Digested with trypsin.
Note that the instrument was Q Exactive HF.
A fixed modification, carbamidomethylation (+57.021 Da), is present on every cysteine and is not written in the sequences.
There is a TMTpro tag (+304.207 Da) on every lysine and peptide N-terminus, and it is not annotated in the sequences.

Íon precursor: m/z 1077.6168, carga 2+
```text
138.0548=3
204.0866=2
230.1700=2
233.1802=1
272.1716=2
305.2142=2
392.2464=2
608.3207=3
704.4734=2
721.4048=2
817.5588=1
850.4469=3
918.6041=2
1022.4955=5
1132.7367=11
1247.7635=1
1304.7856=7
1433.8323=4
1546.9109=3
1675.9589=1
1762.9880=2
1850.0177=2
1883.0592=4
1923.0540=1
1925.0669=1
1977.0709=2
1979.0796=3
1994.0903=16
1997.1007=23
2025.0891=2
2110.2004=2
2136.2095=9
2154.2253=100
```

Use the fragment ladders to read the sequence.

The precursor, m/z 1077.6168 with charge state 2+, has neutral mass 2153.219 Da.

y ladder as read from the C-terminus, with water plus a proton (19.018) as the base:
y2 272.1716: +253.1538 = maybe P + R; order not shown
y3 704.4734: +432.3018 = K(+304.21)
y4 817.5588: +113.0854 = L/I
y5 918.6041: +101.0453 = T
y7 1132.7367: +214.1326 = maybe L/I + T; order not shown
y8 1247.7635: +115.0268 = D
y9 1304.7856: +57.0221 = G
y10 1433.8323: +129.0467 = E
y11 1546.9109: +113.0786 = L/I
y12 1675.9589: +129.0480 = E
y13 1762.9880: +87.0291 = S
From the final y ion to the full peptide (MH+): 391.24 = S with the terminal +304.21

b ladder from the N-terminus, baseline proton = 1.007:
b1 392.2464: +391.2391 = S with the terminal +304.21
b3 608.3207: +216.0743 = maybe D + T, or E + S; order not shown
b4 721.4048: +113.0841 = L/I
b5 850.4469: +129.0421 = E
b7 1022.4955: +172.0486 = maybe D + G; order not shown
b? 1883.0592: +860.5637 = an unassigned stretch
Spacing between the final b ion and MH+ minus water: 253.16 = maybe P + R; order not shown

So far the sequence reads SSELEGD[gap 214.1326]TLK[gap 253.1538], with masses in place of the unread parts. Any L could be I.

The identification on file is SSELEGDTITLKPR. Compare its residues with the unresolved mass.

TI accounts for the 214.1326 gap (calc. 214.132).
PR accounts for the 253.1538 gap (calc. 253.154).
Whole peptide: calculated 2153.219 Da, measured 2153.219.

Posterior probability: 99%
Fragment ions: y2 (272.1716), whole tag (305.2142), b1 (392.2464), b3 (608.3207), y3 (704.4734), b4 (721.4048), y4 (817.5588), b5 (850.4469), y5 (918.6041), b7 (1022.4955), y7 (1132.7367), y8 (1247.7635), y9 (1304.7856), y10 (1433.8323), y11 (1546.9109), y12 (1675.9589), y13 (1762.9880), b12 (1883.0592), prec (2154.2253)